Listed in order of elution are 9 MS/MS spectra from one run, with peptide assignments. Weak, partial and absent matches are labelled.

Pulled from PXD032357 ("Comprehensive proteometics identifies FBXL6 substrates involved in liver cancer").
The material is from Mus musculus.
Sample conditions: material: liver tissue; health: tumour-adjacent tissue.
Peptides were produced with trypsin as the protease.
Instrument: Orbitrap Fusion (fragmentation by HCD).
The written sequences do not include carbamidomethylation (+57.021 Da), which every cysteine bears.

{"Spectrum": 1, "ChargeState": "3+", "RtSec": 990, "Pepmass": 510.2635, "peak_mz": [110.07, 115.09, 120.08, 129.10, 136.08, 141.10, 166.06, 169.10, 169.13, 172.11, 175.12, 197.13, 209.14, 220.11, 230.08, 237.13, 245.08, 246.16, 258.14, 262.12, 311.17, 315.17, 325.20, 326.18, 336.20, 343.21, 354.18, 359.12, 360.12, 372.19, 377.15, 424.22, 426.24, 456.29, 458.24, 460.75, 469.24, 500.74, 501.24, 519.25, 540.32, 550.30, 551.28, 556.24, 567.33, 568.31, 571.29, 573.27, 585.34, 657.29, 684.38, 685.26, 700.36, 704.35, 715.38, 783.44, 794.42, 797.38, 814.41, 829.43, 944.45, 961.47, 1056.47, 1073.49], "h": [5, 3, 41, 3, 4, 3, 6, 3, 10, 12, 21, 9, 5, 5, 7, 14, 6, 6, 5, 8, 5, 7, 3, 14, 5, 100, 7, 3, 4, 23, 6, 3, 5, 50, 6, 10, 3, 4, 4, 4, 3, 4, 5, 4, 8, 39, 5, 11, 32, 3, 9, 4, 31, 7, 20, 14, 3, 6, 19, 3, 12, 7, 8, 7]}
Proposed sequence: K(+114.04)EPVFNDELPAR
ID confidence: confident
Elemental formula: C67H105N19O22
Error: +0.3 ppm
Measured neutral mass: 1527.769 Da
Identified fragments: 175.12 y1, 246.16 y2, 343.21 y3, 172.11 y3^2, 456.29 y4, 585.34 y5, 700.36 y6, 814.41 y7, 961.47 y8, 372.19 b2, 469.24 b3, 568.31 b4, 715.38 b5, 829.43 b6, 944.45 b7, 1073.49 b8, 325.20 y3-18, 326.18 y3-17, 567.33 y5-18, 797.38 y7-17, 354.18 b2-18, 550.30 b4-18, 551.28 b4-17, 1056.47 b8-17, 540.32 a4, 141.10 int PA-28, 169.10 int PA, 169.13 int PV-28, 197.13 int PV, 230.08 int ND, 245.08 int DE, 262.12 int FN, 359.12 int NDE, 377.15 int FND, 458.24 int PVFN, 573.27 int PVFND, 120.08 F immonium
Probably co-isolated: VHVIFNYK, charge 2, m/z 510.29; its peaks: 237.13 b2, 336.20 b3, 424.22 y3, 571.29 y4, 783.44 y6

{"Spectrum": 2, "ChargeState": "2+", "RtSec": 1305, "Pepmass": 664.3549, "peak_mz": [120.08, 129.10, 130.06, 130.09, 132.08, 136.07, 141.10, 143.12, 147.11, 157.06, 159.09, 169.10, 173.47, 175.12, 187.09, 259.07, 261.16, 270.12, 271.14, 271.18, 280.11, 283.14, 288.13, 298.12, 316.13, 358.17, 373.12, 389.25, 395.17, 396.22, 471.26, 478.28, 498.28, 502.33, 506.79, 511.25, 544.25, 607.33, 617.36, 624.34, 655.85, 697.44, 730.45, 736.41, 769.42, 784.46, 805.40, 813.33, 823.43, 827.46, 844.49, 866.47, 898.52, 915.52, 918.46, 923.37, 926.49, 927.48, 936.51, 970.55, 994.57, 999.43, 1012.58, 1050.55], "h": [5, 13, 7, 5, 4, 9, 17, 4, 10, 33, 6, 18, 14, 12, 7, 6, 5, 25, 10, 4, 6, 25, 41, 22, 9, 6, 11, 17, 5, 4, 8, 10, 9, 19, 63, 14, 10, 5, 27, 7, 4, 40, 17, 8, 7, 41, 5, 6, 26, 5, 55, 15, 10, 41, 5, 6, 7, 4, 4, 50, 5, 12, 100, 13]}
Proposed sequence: EWPANLDLK(+114.04)K
ID confidence: confident
Elemental formula: C60H94N16O18
Error: +1.5 ppm
Measured neutral mass: 1326.695 Da
Identified fragments: 147.11 y1, 389.25 y2, 502.33 y3, 617.36 y4, 730.45 y5, 844.49 y6, 915.52 y7, 1012.58 y8, 506.79 y8^2, 316.13 b2, 129.10 y1-18, 130.09 y1-17, 827.46 y6-17, 994.57 y8-18, 498.28 y8-17^2, 298.12 b2-18, 395.17 b3-18, 288.13 a2, 141.10 int PA-28, 169.10 int PA, 283.14 int PAN, 396.22 int PANL, 471.26 int DLK(+114.04), 511.25 int PANLD, 624.34 int PANLDL, 159.09 W immonium

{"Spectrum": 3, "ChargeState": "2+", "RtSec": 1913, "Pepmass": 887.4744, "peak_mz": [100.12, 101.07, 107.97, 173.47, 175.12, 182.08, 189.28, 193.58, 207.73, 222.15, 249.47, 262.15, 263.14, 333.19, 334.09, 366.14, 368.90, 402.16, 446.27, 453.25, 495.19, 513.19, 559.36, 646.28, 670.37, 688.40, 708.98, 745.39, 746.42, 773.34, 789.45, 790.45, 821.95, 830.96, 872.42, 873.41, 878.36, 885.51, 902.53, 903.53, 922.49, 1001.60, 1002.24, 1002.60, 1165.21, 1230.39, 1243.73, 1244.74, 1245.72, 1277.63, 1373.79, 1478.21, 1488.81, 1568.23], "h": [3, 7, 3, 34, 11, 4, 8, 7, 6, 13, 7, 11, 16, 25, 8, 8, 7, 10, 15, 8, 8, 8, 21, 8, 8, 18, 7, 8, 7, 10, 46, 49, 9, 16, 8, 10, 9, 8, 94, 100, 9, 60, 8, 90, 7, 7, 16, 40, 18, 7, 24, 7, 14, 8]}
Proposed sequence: GAGTDEK(+114.04)VLTEIIASR
ID confidence: confident
Elemental formula: C74H128N22O28
Error: +4.2 ppm
Measured neutral mass: 1772.934 Da
Identified fragments: 175.12 y1, 262.15 y2, 333.19 y3, 446.27 y4, 559.36 y5, 688.40 y6, 789.45 y7, 902.53 y8, 1001.60 y9, 1243.73 y10, 402.16 b5, 773.34 b7, 872.42 b8, 885.51 y8-17, 513.19 b6-18, 101.07 a2, 903.53 y8 isotope

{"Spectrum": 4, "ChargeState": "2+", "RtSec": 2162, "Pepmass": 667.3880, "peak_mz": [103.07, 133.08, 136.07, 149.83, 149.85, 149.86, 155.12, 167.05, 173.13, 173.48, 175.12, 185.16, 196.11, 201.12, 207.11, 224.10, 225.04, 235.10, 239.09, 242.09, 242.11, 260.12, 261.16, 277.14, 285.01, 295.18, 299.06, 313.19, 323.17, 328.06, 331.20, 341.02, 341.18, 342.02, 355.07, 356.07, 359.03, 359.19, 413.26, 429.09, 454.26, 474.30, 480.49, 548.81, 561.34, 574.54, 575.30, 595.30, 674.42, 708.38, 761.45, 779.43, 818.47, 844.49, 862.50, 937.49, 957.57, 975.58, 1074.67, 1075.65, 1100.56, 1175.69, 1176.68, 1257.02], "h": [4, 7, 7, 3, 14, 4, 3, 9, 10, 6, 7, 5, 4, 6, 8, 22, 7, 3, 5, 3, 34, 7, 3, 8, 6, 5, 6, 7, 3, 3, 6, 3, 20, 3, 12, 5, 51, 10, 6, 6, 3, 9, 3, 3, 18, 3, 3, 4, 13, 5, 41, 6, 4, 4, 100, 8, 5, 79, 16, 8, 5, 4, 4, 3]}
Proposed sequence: GTTVITSLSSVLR
ID confidence: confident
Elemental formula: C57H104N16O20
Error: +0.1 ppm
Measured neutral mass: 1332.761 Da
Identified fragments: 175.12 y1, 474.30 y4, 561.34 y5, 674.42 y6, 761.45 y7, 862.50 y8, 975.58 y9, 1074.67 y10, 1175.69 y11, 260.12 b3, 359.19 b4, 844.49 y8-18, 957.57 y9-18, 242.11 b3-18, 341.18 b4-18, 454.26 b5-18, 331.20 a4, 173.13 int TV-28, 201.12 int TV
Probably co-isolated: SFYGTALFLCR, charge 2, m/z 667.83; its peaks: 595.30 y4, 779.43 y6, 937.49 y8, 1100.56 y9

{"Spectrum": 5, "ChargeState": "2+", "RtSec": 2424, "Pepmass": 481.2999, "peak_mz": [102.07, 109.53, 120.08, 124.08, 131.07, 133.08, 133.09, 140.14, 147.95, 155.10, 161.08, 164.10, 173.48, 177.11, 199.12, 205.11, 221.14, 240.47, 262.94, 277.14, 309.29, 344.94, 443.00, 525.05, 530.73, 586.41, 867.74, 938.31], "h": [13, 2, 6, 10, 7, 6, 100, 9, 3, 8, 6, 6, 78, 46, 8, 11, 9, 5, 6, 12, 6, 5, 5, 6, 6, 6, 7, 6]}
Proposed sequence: no confident match
Measured neutral mass: 960.585 Da

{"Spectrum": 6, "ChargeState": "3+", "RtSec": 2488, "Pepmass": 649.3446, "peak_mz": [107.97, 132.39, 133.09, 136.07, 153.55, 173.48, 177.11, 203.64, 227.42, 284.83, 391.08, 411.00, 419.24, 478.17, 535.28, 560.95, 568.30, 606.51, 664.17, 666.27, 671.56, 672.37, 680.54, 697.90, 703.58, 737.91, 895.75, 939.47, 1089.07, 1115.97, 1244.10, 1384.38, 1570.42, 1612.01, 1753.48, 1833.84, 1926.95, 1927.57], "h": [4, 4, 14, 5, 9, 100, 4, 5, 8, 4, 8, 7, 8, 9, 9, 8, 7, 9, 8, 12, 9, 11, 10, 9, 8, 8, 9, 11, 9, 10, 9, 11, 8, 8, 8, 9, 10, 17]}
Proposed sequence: not identified
Measured neutral mass: 1945.012 Da

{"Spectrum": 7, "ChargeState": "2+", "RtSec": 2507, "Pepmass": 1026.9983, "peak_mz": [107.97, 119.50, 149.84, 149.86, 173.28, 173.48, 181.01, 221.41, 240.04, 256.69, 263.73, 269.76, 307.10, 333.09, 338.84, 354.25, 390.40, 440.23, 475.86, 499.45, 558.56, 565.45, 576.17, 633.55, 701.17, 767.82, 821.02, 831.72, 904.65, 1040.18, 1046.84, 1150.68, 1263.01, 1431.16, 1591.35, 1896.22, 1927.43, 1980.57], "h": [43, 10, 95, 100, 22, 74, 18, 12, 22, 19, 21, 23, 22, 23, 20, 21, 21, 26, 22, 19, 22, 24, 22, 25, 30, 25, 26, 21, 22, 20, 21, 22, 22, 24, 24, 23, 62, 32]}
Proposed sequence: none found
Measured neutral mass: 2051.982 Da

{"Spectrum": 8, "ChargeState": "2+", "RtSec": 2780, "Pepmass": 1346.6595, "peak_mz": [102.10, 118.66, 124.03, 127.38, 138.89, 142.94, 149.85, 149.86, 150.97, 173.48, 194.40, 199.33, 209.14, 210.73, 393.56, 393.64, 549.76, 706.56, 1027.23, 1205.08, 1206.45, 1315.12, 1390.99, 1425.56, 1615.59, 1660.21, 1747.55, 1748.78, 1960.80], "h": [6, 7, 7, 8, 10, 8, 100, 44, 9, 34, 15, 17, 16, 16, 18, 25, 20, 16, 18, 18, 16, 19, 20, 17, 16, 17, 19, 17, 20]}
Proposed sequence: no confident match
Measured neutral mass: 2691.304 Da

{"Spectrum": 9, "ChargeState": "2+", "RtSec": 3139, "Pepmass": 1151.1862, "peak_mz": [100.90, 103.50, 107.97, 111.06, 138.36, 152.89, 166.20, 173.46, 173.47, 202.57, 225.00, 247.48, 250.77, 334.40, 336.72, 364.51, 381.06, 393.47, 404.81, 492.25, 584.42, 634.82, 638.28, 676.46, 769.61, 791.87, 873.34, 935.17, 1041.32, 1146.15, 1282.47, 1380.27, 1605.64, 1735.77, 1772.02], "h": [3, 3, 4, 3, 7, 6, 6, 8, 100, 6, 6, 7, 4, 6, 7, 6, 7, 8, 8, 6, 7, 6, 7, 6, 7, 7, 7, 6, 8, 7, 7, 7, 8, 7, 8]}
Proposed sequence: unknown
Measured neutral mass: 2300.358 Da